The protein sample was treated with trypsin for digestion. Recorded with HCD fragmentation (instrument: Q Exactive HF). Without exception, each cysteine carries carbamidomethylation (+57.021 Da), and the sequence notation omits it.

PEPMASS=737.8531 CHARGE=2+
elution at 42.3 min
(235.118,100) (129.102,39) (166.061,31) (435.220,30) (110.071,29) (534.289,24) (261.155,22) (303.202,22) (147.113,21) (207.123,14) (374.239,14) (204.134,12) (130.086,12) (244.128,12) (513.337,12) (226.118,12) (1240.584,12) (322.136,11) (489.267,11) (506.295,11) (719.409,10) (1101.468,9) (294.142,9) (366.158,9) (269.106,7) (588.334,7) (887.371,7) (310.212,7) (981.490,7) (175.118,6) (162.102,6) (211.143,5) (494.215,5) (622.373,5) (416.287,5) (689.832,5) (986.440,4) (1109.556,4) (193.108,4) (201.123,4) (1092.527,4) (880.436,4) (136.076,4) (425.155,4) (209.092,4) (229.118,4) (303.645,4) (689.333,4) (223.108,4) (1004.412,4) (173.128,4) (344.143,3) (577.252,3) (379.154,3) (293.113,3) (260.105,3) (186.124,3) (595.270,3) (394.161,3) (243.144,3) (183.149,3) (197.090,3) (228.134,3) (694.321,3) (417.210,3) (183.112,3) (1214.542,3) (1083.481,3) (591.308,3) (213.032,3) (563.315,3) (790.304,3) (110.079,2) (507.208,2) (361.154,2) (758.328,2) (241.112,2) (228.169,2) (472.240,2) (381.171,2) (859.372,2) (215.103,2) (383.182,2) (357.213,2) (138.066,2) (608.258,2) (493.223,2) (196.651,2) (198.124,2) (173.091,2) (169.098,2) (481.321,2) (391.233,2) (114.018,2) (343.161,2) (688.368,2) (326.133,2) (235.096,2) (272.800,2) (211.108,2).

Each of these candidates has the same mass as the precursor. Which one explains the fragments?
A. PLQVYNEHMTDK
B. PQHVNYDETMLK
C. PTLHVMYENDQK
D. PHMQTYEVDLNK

Best fit: D
The b and y ions that match come to 4 for A, 5 for B, 2 for C and 19 for D.

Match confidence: 99%
Ion assignments:
mz,ion
147.11,y1
261.16,y2
374.24,y3
489.27,y4
588.33,y5
880.44,y7
981.49,y8
1109.56,y9
1240.58,y10
689.33,y11(2+)
235.12,b2
366.16,b3
494.22,b4
595.27,b5
758.33,b6
887.37,b7
986.44,b8
1101.47,b9
1214.54,b10
129.10,y1-18
130.09,y1-17
243.14,y2-18
244.13,y2-17
357.21,y3-17
472.24,y4-17
1092.53,y9-17
577.25,b5-18
207.12,a2
859.37,a7
201.12,int. EV-28
211.11,int. EV-18
215.10,int. VD
228.13,int. LN
229.12,int. EV
241.11,int. HM-28
260.11,int. MQ
269.11,int. HM
293.11,int. YE
326.13,int. EVD-18
343.16,int. DLN
344.14,int. EVD
361.15,int. MQT
394.16,int. TYE
507.21,int. YEVD
110.07,immonium H
136.08,immonium Y
689.83,y11(2+) M+1